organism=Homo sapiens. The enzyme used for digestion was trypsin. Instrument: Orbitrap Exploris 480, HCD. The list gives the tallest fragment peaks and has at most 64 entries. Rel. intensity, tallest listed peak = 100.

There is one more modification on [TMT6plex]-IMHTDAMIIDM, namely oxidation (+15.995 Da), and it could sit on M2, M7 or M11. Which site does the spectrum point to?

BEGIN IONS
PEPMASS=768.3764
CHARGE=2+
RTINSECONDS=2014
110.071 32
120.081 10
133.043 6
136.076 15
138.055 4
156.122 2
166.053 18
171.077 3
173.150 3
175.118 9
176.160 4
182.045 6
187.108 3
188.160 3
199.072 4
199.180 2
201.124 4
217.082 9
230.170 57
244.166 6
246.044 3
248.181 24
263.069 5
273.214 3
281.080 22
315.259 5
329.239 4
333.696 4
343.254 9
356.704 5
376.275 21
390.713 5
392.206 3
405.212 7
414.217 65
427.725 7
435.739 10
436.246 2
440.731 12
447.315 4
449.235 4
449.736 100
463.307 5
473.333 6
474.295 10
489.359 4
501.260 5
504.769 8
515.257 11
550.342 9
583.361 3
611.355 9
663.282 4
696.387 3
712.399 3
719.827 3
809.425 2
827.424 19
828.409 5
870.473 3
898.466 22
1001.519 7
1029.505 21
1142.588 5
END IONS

A fit to y1 at 166.053, y2 at 281.080 and b7 at 1029.505 is obtained with M11 and not with M7. y2 at 281.080, b5++ at 414.217 and b6++ at 449.736: consistent with M11, not with M2. The answer is M11, corresponding to [TMT6plex]-IMHTDAMIIDM[Oxidation].

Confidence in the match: 99%
Assignments: 110.071 [immonium H] | 166.053 [y1] | 217.082 [y2-CH4SO] | 230.170 [whole tag] | 263.069 [y2-H2O] | 281.080 [y2] | 315.259 [a1] | 343.254 [b1] | 405.212 [b5-H2O++] | 414.217 [b5++] | 440.731 [b6-H2O++] | 449.736 [b6++] | 474.295 [b2] | 515.257 [b7++] | 583.361 [a3] | 611.355 [b3] | 712.399 [b4] | 809.425 [b5-H2O] | 827.424 [b5] | 870.473 [a6] | 898.466 [b6] | 1029.505 [b7] | 1142.588 [b8]